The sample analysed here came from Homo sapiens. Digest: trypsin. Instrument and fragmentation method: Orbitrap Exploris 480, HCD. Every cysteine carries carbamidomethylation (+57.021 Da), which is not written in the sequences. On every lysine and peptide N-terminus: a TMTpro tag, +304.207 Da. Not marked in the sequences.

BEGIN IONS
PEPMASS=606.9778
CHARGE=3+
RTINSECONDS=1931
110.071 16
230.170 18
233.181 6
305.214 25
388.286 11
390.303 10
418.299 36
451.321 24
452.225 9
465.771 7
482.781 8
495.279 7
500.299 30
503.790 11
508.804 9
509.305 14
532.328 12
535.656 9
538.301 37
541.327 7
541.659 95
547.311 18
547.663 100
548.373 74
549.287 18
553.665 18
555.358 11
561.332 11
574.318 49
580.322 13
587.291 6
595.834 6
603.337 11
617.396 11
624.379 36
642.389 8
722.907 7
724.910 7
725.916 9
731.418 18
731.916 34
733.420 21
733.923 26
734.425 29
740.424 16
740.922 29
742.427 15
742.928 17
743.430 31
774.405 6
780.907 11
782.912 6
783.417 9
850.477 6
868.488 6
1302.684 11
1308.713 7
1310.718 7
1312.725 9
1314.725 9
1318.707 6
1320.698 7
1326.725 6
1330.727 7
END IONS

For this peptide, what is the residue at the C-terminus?
It is lysine (K).

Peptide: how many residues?
Peptide length = 9 residues.

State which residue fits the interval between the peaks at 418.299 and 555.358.
The residue mass of histidine (H) is 137.059, which matches the gap of 137.059.

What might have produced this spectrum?
1) LHS[+79.9663]PERS[+79.9663]PK: very high

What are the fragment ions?
immonium H (110.071); intact tag (305.214); a(1) (390.303); b(1) (418.299); y(1) (451.321); y(6)-H3PO4^2 (500.299); b(6)-H3PO4^2 (503.790); y(2) (548.373); y(6)^2 (549.287); b(2) (555.358); precursor-H3PO4^3 (574.318); b(7)-H3PO4^2 (587.291); y(3)-H3PO4 (617.396); b(3)-H3PO4 (624.379); b(5)-H3PO4 (850.477)

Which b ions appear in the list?
b1 and b2.

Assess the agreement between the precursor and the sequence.
Theoretical m/z 606.9769; mass error +1.6 ppm.